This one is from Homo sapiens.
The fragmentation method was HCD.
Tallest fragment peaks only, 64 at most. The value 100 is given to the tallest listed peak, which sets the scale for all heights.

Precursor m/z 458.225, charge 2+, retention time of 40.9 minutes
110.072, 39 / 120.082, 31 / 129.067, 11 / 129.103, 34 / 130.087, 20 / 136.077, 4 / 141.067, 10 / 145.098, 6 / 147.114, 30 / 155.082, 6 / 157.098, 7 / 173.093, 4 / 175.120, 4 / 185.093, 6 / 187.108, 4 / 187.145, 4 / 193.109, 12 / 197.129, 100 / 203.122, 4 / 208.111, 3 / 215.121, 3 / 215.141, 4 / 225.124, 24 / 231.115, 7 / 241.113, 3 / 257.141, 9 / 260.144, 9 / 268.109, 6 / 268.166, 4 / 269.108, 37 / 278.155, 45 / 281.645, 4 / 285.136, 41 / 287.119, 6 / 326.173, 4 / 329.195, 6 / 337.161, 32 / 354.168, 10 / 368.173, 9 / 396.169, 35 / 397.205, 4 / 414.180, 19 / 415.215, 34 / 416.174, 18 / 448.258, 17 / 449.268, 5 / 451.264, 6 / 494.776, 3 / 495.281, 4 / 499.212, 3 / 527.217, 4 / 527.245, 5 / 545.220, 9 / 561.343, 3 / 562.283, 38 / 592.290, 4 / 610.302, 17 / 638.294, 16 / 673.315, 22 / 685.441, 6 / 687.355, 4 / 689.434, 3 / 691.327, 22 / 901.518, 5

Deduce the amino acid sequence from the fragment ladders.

The uncharged mass of the precursor at m/z 458.225 (2+) is 914.435 Da.

y-ion series, C-terminus onward, starting at 19.018 (water plus a proton):
y1 147.114: +128.096 = K
y2 278.155: +131.041 = M
y3 415.215: +137.060 = H
y4 562.283: +147.068 = F
y5 691.327: +129.044 = E
MH+ - last y ion: 224.12 = a gap that this step does not resolve

Beginning at a proton (1.007), read the b ions from the N-terminus:
b ion 225.124: +224.117 = a gap that this step does not resolve
b ion 354.168: +129.044 = E
b ion 638.294: +284.126 = maybe F + H; order not shown
Delta mass, final b ion to full peptide (MH+ minus water): 259.14 = maybe K + M; order not shown

What the steps support is [224.117]EFHMK; they leave the rest open.

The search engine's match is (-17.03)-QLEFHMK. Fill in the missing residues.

224.117 Da is (-17.03)-QL, whose residues add up to 224.116.
Whole peptide: calculated 914.432 Da, measured 914.435.

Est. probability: 0.99
Marked peaks: 110.072 immonium H; 120.082 immonium F; 129.103 y1-H2O; 130.087 y1-NH3; 147.114 y1; 197.129 a2; 225.124 b2; 241.113 int(HM-CO); 257.141 int(FH-CO); 260.144 y2-H2O; 269.108 int(HM); 278.155 y2; 281.645 y4++; 285.136 int(FH); 326.173 a3; 337.161 y5-H2O++; 354.168 b3; 396.169 int(EFH-H2O); 397.205 y3-H2O; 414.180 int(EFH); 415.215 y3; 416.174 int(FHM); 545.220 int(EFHM); 562.283 y4; 610.302 a5; 638.294 b5; 673.315 y5-H2O; 691.327 y5